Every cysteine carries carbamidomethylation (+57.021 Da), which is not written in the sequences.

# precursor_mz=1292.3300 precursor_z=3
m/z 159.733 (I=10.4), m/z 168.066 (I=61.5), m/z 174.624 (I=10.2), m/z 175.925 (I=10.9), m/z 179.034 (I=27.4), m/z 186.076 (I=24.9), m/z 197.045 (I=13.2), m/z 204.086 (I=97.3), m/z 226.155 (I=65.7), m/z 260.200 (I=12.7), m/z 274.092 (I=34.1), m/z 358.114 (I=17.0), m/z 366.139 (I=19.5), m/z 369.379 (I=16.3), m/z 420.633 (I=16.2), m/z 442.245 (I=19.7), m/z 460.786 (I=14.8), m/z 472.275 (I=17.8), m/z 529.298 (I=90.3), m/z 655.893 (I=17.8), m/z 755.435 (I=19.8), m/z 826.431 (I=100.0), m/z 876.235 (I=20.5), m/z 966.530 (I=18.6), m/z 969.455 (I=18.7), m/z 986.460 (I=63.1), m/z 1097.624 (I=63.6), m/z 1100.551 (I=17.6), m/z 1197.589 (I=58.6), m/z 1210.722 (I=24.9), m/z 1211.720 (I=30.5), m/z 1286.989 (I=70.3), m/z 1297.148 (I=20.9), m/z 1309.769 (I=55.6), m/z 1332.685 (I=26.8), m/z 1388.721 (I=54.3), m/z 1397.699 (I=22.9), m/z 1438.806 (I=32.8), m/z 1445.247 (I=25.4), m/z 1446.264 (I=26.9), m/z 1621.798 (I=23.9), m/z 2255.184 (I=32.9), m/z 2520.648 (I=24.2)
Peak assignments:
- 472.275: y4
- 529.298: y5 +G
- 826.431: y8 +PAE
- 986.460: y9 +C
- 1397.699: y13
- 1621.798: y15 +SH
- 442.245: b4
- 755.435: b7 +TIV
- 1097.624: b10 +QTL
- 1210.722: b11 +L
- 1309.769: b12 +V
- 1438.806: b13 +E
- 1388.721: b26++
- 1445.247: b27++ +L
- 966.530: b9-H2O
- 1211.720: b11 iso1
Ranked matches:
* GRIDTIVQTLLVEAEGTQETVSHNALLCPAEGPVEK 0.90
Calculated mass: 3873.9782 Da; Precursor mass error: -2.6 ppm; Intensity explained: 46%; Bond coverage: 13 of 35; From protein: Alpha-2-macroglobulin (LOC106580937, A0ABM3DLD8); Location: 921-956; Organism: Salmo salar; Precursor neutral mass: 3873.968 Da; Order taken from the database: G1-D4, T5-V7, Q8-L10, A14-V21, S22-H23, N24-L26, P29-E31, P33-K36

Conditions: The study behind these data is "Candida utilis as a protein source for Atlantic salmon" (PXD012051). Species sampled: Salmo salar. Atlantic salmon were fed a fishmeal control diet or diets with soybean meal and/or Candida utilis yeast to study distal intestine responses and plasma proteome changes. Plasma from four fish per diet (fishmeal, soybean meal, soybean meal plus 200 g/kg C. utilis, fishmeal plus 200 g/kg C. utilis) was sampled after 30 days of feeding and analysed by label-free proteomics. The sample: material: blood plasma. Proteolysis was carried out with trypsin. Recorded on Q Exactive.